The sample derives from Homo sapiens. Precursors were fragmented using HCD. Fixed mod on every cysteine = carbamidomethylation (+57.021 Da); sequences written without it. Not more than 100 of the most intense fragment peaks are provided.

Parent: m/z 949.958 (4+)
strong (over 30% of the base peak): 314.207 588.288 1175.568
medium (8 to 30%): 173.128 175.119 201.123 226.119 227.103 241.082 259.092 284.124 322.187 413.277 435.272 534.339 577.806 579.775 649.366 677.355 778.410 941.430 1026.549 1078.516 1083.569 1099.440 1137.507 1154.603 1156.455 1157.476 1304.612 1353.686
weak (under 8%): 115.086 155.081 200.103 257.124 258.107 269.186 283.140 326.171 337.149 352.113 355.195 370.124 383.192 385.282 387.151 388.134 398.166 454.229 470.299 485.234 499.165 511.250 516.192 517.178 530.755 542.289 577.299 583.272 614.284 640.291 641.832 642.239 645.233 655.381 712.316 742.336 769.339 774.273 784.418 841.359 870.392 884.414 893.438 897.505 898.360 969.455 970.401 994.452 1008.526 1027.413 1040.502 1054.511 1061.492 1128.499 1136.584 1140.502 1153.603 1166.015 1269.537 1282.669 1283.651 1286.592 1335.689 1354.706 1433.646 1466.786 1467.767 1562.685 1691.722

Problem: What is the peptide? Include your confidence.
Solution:
1. SLLVGGQELEGAQALGPEVQEEEEEPQGDEDVLFR (secure, 99%)

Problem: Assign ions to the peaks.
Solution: 155.081 GP internal, 173.128 a2, 175.119 y1, 200.103 AQ internal, 201.123 b2, 226.119 PQ internal, 227.103 PE internal, 241.082 EE-H2O internal, 257.124 GAQ internal, 258.107 QE internal, 259.092 EE internal, 283.140 PQG internal, 284.124 GPE internal, 314.207 b3, 322.187 y2, 326.171 PEV internal, 370.124 EEE-H2O internal, 383.192 GPEV internal, 385.282 a4, 387.151 QEE internal, 388.134 EEE internal, 398.166 PQGD internal, 413.277 b4, 435.272 y3, 454.229 PEVQ internal, 470.299 b5, 516.192 QEEE internal, 517.178 EEEE internal, 530.755 y9-H2O^2, 534.339 y4, 579.775 y10-NH3^2, 583.272 PEVQE internal, 588.288 y10^2, 642.239 PQGDED internal, 649.366 y5, 655.381 b7, 712.316 PEVQEE internal, 778.410 y6, 784.418 b8, 893.438 y7, 897.505 b9, 1026.549 b10, 1061.492 y9-NH3, 1078.516 y9, 1083.569 b11, 1128.499 y19-H2O^2, 1136.584 b12-H2O, 1137.507 y19^2, 1154.603 b12, 1166.015 y20^2, 1175.568 y10, 1282.669 b13, 1286.592 y11-H2O, 1304.612 y11, 1335.689 b14-H2O, 1433.646 y12, 1466.786 b15, 1562.685 y13

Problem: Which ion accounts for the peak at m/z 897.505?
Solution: m/z 897.505 is b9: the first 9 residues (SLLVGGQEL), charge 1+.